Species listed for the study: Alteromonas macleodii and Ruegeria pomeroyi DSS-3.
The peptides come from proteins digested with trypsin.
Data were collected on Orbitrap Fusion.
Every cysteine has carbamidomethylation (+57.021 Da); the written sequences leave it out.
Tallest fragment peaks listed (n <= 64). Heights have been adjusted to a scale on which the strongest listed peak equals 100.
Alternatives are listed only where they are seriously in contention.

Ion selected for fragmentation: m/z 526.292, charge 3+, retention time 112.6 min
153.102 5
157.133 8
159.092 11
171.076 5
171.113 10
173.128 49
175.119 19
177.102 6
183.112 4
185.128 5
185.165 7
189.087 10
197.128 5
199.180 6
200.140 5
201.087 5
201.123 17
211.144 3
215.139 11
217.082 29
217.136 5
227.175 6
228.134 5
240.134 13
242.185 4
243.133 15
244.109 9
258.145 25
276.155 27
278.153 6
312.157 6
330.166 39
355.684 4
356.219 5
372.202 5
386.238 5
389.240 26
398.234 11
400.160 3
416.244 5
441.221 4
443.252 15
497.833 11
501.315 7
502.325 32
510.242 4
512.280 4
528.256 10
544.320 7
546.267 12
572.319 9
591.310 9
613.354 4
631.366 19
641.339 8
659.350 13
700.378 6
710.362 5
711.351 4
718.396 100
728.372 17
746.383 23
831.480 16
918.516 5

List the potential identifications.
1) SLKGWSSLSELLEK (prob. 99%)

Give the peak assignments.
y6	718.396
a2	173.128
int. LSE	330.166
y4	502.325
int. SE	217.082
y2	276.155
y3	389.240
y2-H2O	258.145
b7	746.383
y5	631.366
b2	201.123
b7-H2O	728.372
y7	831.480
int. EL	243.133
int. LSEL	443.252
b6	659.350
W immonium	159.092
int. EL-CO	215.139
int. SE-CO	189.087
int. GW	244.109
b5	572.319
b6-H2O	641.339
a5	544.320
int. LSE-H2O	312.157
int. LL-CO	199.180
int. LL	227.175
int. ELL	356.219
y8	918.516
int. KGW	372.202
y7(2+)	416.244
b4	386.238
y5-H2O	613.354
b2-H2O	183.112
int. LK	242.185

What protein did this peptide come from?
Type I secretion system ATPase (SPO3728, Q5LM36, Ruegeria pomeroyi), residues 303 to 316.

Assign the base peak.
The peak at m/z 718.396 comes from y6, that is, the last 6 residues (SELLEK), charge 1+.

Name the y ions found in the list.
y2, y3, y4, y5, y6, y7 and y8.